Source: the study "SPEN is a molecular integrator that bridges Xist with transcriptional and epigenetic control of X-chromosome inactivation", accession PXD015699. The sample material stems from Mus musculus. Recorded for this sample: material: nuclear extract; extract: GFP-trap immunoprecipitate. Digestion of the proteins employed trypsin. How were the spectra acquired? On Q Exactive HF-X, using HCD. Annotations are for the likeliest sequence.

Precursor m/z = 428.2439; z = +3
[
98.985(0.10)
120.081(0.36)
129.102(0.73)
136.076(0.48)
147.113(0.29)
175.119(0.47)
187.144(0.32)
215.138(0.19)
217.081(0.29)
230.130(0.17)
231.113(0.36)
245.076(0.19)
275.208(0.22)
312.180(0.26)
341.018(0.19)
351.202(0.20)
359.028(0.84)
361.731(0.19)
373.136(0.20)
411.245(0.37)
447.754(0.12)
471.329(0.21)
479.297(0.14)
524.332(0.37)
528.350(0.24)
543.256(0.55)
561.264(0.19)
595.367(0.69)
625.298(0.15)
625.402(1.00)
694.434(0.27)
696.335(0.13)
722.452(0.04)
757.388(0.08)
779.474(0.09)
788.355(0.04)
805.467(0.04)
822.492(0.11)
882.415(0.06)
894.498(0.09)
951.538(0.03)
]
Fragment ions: y1 +K = 147.11, y2 +K = 275.21, y4 +PV = 471.33, y5 +G = 528.35, y6 +P = 625.40, y7 +P = 722.45, y7^2 = 361.73, y8 +G = 779.47, y9 +D = 894.50, y9^2 = 447.75, b5 = 561.26, y1-H2O = 129.10, b5-H2O = 543.26, int. PGPV = 351.20, int. PGPVK = 479.30, immonium F = 120.08
Possible peptides:
* QFIDGPPGPVKK [0.99]
Chemical formula: C60H95N15O16
Monoisotopic mass: 1281.7081 Da
Source protein: Rac GTPase-activating protein 1 (Racgap1, Q9WVM1)
Protein positions: 190-201
Species: Mus musculus
Measured neutral mass: 1281.710 Da
Order not shown by the fragments: Q1-I3, P9-V10
Likely also present: LTDEQVALVHR (3+, m/z 427.57): y1 = 175.12, b2 = 215.14, y2 = 312.18, y3 = 411.25, y4 = 524.33, y5 = 595.37, y6 = 694.43, y7 = 822.49, y8 = 951.54